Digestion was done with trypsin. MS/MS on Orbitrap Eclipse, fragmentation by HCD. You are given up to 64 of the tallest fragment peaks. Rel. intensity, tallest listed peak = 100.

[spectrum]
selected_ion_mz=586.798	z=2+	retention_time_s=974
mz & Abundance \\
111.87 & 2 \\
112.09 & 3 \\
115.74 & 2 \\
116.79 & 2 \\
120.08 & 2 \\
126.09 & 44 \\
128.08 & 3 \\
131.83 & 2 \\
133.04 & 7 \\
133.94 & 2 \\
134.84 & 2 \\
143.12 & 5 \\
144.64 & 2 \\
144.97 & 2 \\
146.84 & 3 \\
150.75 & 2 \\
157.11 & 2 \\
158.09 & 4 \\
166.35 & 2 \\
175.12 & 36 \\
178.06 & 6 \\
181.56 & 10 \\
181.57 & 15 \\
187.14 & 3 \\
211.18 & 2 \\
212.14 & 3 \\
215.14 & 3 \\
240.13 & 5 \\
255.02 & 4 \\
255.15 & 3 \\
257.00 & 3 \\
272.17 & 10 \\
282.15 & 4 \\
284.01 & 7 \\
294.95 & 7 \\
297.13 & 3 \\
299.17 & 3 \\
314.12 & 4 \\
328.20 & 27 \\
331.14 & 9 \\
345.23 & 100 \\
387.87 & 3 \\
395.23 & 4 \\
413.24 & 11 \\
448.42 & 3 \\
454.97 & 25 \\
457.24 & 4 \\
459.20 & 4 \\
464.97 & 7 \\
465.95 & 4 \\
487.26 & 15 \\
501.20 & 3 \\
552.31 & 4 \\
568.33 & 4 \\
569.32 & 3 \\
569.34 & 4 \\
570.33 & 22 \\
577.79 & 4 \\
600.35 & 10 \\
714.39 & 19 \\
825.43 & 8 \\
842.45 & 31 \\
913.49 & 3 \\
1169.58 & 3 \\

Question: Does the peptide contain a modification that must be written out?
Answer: Yes, it has carbamidomethylation on C1 and acetylation on K2.

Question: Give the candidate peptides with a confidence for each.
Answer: C(cam)K(ac)QNINTPR
Estimated confidence: 0.98

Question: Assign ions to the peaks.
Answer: imm K(ac)-NH3 126.09, y1 175.12, y7 842.45, y6 714.39, y4 487.26, y5 600.35, y2 272.17, b2 331.14, y7-NH3 825.43, a1 133.04, imm K(ac) 143.12, b3 459.20, prec-H2O++ 577.79, y1-NH3 158.09, b2-NH3 314.12, imm R-NH3 112.09, y2-NH3 255.15, y1-H2O 157.11

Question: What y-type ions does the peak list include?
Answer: y1, y2, y4, y5, y6 and y7.

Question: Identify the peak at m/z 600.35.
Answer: The m/z 600.35 peak is y5, meaning the last 5 residues (INTPR), charge 1+.